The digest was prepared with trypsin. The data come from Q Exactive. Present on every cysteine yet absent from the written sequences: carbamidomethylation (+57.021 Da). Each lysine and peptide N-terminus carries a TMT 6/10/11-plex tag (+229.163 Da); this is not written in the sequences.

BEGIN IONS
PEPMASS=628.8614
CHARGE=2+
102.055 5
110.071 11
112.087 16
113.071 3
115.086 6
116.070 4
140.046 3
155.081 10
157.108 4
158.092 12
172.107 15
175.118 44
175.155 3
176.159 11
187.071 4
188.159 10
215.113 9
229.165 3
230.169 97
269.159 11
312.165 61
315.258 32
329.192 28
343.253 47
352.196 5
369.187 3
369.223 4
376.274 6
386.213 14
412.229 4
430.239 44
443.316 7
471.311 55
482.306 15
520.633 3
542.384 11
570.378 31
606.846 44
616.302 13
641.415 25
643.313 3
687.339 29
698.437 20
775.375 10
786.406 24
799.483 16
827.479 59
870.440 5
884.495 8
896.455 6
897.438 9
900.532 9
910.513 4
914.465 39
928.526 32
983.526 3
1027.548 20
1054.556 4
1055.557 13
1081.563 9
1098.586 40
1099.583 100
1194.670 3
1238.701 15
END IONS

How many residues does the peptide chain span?
10 residues in total.

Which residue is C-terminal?
Arginine, R.

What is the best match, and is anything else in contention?
LQVAGETPGR (confidence 99%)

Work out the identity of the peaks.
175.118 y1; 329.192 y3; 430.239 y4; 616.302 y6; 687.339 y7; 786.406 y8; 914.465 y9; 343.253 b1; 471.311 b2; 570.378 b3; 641.415 b4; 698.437 b5; 827.479 b6; 928.526 b7; 157.108 y1-H2O; 158.092 y1-NH3; 215.113 y2-NH3; 312.165 y3-NH3; 412.229 y4-H2O; 896.455 y9-H2O; 897.438 y9-NH3; 910.513 b7-H2O; 315.258 a1; 443.316 a2; 542.384 a3; 799.483 a6; 900.532 a7; 155.081 int PG; 187.071 int GE; 102.055 imm. E; 112.087 imm. R-NH3; 230.169 tag ion